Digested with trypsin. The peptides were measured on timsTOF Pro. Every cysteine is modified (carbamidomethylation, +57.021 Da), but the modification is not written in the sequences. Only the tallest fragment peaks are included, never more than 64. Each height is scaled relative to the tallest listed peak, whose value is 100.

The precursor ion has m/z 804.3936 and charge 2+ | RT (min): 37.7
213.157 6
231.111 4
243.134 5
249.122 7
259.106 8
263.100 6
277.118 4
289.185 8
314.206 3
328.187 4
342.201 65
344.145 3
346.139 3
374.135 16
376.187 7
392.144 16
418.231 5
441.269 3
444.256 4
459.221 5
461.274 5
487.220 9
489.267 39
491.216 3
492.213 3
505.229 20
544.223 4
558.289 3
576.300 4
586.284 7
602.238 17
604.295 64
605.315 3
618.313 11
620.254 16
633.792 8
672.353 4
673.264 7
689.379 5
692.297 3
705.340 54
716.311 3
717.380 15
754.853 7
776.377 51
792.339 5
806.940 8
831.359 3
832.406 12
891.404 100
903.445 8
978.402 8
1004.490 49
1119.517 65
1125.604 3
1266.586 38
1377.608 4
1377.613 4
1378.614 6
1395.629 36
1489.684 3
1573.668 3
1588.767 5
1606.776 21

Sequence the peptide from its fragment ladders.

Precursor (2+) at m/z 804.3936: neutral mass 1606.773 Da.

y ions in order from the C-terminus, measured from water plus a proton (19.018):
y ion 289.185: +270.167 = a gap, left open
y ion 418.231: +129.046 = E
y ion 705.340: +287.109 = maybe T + W; order not shown
y ion 776.377: +71.037 = A
y ion 891.404: +115.027 = D
y ion 1266.586: +375.182 = a gap, left open
y ion 1395.629: +129.043 = E
Last y ion to MH+: 212.15 = maybe L/I + V; order not shown

b ladder from the N-terminus, baseline proton = 1.007:
b2 213.157: +212.150 = maybe L/I + V; order not shown
b3 342.201: +129.044 = E
b4 489.267: +147.066 = F
b5 604.295: +115.028 = D
b6 717.380: +113.085 = L/I
b7 832.406: +115.026 = D
b8 903.445: +71.039 = A
b9 1004.490: +101.045 = T
b10 1119.517: +115.027 = D

Joining the ladders at b 1119.517 and y 418.231: 71.04 = A

These singly charged ions give only part of the sequence: <212.150>EFDLDATDAE<270.167>. L = Leu or Ile.

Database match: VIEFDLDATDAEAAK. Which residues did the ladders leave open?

212.150 = VI (calculated 212.152)
270.167 = AAK (calculated 270.169)
Calculated mass 1606.773 Da; observed 1606.773 Da.

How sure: confident, 99%
Fragment matches: y9+ = 891.404, b10+ = 1119.517, b3+ = 342.201, b5+ = 604.295, y7+ = 705.340, y8+ = 776.377, b9+ = 1004.490, b4+ = 489.267, y12+ = 1266.586, y13+ = 1395.629, IEFD internal = 505.229, EFD internal = 392.144, EFD-H2O internal = 374.135, b6+ = 717.380, b7+ = 832.406, y12++ = 633.792, y3+ = 289.185, EF-H2O internal = 259.106, b8+ = 903.445, FDL internal = 376.187, y14++ = 754.853, EF-CO internal = 249.122, b5-H2O+ = 586.284, b2+ = 213.157, FD internal = 263.100, y13-NH3+ = 1378.614, a4+ = 461.274, y4+ = 418.231, IE internal = 243.134, a5+ = 576.300, EF internal = 277.118, y13-H2O+ = 1377.613, a3+ = 314.206, DLD internal = 344.145, FDLD internal = 491.216